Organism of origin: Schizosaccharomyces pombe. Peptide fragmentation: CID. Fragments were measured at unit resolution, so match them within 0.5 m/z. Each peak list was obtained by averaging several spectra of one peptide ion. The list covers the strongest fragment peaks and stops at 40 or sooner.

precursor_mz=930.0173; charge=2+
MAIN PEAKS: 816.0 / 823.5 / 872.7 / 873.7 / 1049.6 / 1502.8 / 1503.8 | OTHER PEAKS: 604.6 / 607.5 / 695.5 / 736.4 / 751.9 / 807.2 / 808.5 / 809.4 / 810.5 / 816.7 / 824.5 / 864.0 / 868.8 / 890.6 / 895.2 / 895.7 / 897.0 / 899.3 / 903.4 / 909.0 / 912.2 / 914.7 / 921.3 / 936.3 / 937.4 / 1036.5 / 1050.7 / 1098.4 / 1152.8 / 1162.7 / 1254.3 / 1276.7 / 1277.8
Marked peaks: y5 at 607.5, y6 at 736.4, y13++ at 751.9, b7 at 810.5, y14++ at 816.0, y7 at 823.5, y7 M+1 at 824.5, y15++ at 872.7, b9 at 1036.5, y9 at 1049.6, y9 M+1 at 1050.7, y10 at 1162.7, y11 at 1276.7, y11 M+1 at 1277.8, y13 at 1502.8, y13 M+1 at 1503.8
Candidate: DIKPENILISEYGVLR - very strong
Explained intensity: 68%; Backbone bonds with an ion: 9 of 15; Protein's organism: Schizosaccharomyces pombe